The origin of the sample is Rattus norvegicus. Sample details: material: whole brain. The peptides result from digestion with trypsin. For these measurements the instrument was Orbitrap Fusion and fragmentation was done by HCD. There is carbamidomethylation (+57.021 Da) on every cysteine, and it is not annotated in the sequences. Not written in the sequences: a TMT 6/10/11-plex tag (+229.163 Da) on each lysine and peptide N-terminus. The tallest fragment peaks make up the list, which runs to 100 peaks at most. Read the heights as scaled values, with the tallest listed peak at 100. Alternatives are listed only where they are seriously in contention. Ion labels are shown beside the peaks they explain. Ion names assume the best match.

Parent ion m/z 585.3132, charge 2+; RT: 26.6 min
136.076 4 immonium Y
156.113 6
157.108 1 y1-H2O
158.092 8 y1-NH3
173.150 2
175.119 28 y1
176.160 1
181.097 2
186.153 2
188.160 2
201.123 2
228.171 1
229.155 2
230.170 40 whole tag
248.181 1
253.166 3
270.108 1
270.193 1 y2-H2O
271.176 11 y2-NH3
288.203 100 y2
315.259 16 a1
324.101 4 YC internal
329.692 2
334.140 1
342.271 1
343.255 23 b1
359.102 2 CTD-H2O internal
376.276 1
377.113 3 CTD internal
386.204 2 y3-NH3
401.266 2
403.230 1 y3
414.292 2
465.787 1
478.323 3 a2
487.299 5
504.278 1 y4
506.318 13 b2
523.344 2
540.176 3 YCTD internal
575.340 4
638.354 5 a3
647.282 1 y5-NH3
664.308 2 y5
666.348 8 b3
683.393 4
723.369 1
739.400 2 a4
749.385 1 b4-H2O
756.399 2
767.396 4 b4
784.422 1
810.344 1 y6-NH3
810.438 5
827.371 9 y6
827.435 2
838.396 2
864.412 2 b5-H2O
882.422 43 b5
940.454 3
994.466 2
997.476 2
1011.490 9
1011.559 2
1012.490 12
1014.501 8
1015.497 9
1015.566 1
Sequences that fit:
- IYCTDLR (99%)
Elemental formula: C48[13C]4H85N12[15N]O15S | Monoisotopic mass: 1168.6113 Da | Precursor mass error: +0.4 ppm | Share of listed intensity explained: 75% | Backbone bonds with an ion: 6 of 6 | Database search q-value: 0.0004 | Order taken from the database: none